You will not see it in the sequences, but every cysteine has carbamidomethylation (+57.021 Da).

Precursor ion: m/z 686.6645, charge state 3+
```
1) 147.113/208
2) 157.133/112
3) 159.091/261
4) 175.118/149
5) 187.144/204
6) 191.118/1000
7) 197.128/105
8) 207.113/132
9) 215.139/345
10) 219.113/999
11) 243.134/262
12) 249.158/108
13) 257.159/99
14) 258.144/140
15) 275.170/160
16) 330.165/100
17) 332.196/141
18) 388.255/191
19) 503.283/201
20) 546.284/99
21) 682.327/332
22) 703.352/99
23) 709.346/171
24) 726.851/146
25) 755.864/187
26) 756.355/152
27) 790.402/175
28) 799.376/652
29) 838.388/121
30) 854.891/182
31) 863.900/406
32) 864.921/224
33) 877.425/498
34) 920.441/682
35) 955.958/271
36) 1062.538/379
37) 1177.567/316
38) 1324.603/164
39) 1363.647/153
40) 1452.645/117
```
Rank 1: FALESFWDGKSSAEDLQK (99%)
PTMs: none | Chemical formula: C93H136N22O31 | Calculated monoisotopic mass: 2056.9742 Da | Precursor error: -1.2 ppm | Bond coverage: 13 of 17 | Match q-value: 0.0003 | Observed mass: 2056.972 Da | Order taken from the database: G9-K10, S11-E14
Peak labels: y1 at 147.113, y2 at 275.170, y3 at 388.255, y4 at 503.283, y8 at 877.425, y10 at 1062.538, y11 at 1177.567, y12 at 1363.647, y12^2+ at 682.327, y13^2+ at 755.864, y14^2+ at 799.376, y15^2+ at 863.900, y16^2+ at 920.441, y17^2+ at 955.958, b2 at 219.113, b3 at 332.196, y2-H2O at 257.159, y2-NH3 at 258.144, y15-H2O^2+ at 854.891, a2 at 191.118, int(LE-CO) at 215.139, int(LE) at 243.134, int(LES) at 330.165, imm(W) at 159.091

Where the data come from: The enzyme used for digestion was trypsin. For these measurements the instrument was Q Exactive HF.